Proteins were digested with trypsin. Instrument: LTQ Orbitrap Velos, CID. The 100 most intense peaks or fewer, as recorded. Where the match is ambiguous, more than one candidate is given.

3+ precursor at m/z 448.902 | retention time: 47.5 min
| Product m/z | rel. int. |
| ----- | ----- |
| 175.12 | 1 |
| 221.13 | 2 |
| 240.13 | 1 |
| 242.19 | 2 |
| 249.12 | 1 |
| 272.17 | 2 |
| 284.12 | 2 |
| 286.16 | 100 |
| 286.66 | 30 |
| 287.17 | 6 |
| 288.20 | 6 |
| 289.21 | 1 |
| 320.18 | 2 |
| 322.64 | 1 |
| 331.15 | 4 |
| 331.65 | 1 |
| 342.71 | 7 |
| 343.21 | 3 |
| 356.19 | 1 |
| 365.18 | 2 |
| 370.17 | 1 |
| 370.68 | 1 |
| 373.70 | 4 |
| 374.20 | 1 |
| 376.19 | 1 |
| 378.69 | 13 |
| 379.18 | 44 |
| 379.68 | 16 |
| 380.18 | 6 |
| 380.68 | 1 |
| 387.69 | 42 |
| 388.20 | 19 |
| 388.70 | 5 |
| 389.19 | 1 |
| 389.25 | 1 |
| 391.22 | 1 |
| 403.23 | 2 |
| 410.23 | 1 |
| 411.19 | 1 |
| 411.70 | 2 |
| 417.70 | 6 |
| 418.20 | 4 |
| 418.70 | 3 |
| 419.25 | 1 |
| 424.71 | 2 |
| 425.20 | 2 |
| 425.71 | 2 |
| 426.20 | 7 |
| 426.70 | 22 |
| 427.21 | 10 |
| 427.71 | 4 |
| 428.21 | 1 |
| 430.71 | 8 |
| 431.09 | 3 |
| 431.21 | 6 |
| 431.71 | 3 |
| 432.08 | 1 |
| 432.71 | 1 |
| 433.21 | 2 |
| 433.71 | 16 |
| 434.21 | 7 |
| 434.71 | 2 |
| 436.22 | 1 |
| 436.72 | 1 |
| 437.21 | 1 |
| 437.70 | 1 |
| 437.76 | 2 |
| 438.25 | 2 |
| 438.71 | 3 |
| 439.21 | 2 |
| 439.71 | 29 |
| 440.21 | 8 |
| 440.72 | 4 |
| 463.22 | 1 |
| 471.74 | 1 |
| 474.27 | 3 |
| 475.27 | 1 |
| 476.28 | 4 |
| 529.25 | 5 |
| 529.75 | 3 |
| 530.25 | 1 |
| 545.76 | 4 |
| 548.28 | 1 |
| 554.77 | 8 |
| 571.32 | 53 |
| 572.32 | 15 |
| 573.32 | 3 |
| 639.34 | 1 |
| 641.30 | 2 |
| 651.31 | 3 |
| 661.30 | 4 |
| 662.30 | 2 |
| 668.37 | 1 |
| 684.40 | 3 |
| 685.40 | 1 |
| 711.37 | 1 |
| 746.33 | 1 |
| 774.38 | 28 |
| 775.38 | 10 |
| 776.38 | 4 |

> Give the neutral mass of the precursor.
That works out to 1343.684 Da: (m/z − 1.00728) × 3.

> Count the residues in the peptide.
Its length is 12 residues.

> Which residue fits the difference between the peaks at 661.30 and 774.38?
The gap comes to 113.08. The residue that fits is leucine or isoleucine (L/I), residue mass 113.08.

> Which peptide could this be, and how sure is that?
1. MKANSELPADIR (0.99)

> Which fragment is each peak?
286.16 is y5++ | 571.32 is y5 | 379.18 is b7-NH3++ | 387.69 is b7++ | 286.66 is y5++ isotope | 774.38 is b7 | 388.20 is b7++ isotope | 379.68 is b7-NH3++ isotope | 572.32 is y5 isotope | 378.69 is b7-H2O++ | 775.38 is b7 isotope | 342.71 is y6++ | 288.20 is y2 | 287.17 is y5++ 2nd isotope | 380.18 is b7-NH3++ 2nd isotope | 388.70 is b7++ 2nd isotope | 529.25 is b10++ | 661.30 is b6 | 331.15 is b6++ | 776.38 is b7 2nd isotope | 474.27 is y4 | 573.32 is y5 2nd isotope | 529.75 is b10++ isotope | 343.21 is y6++ isotope | 684.40 is y6 | 284.12 is PAD internal | 403.23 is y3 | 662.30 is b6 isotope | 530.25 is b10++ 2nd isotope | 471.74 is b9++ | 380.68 is b7-NH3++ 3rd isotope | 389.19 is b7++ 3rd isotope | 436.22 is b8++ | 322.64 is b6-NH3++ | 331.65 is b6++ isotope | 436.72 is b8++ isotope | 175.12 is y1 | 685.40 is y6 isotope | 475.27 is y4 isotope | 463.22 is b9-NH3++ | 289.21 is y2 isotope

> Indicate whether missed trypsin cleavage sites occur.
1, located after K2.

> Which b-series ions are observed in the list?
b6, b7, b8, b9 and b10.